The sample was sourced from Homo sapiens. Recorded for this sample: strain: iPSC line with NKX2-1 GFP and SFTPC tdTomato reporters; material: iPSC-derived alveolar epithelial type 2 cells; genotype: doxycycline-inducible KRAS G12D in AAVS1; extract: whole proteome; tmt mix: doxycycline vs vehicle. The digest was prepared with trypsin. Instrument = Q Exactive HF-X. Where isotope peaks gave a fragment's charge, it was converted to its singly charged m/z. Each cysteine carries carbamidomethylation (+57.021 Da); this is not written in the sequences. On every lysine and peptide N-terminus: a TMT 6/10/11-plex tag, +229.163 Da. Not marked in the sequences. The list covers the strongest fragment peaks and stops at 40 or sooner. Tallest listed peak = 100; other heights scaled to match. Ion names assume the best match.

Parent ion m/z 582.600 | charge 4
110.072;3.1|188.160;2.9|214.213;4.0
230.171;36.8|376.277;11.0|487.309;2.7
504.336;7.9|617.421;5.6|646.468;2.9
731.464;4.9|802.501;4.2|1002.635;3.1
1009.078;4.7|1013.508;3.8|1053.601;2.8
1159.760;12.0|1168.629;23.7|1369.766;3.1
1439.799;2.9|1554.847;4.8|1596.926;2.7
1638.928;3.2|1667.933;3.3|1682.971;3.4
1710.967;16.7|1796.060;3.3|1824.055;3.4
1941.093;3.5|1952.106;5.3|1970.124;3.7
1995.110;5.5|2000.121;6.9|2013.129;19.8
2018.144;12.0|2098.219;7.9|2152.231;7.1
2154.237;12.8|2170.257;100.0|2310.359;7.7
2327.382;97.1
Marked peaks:
y1	376.277
y2	504.336
y3	617.421
y4	731.464
y5	802.501
y6	1159.760
b5	1053.601
b6	1168.629
b8	1596.926
b9	1710.967
b10	1824.055
b11	1952.106
y2-NH3	487.309
a2	646.468
a9	1682.971
a10	1796.060
prec	2327.382
intact tag	230.171
Suggested sequence: SKYSEDKANLQK [0.99]
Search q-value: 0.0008
Protein match: GRIP and coiled-coil domain-containing protein 2 (GCC2, Q8IWJ2)
Position in protein: 143-154
Species: Homo sapiens
Stretches of unproven order: S1-E5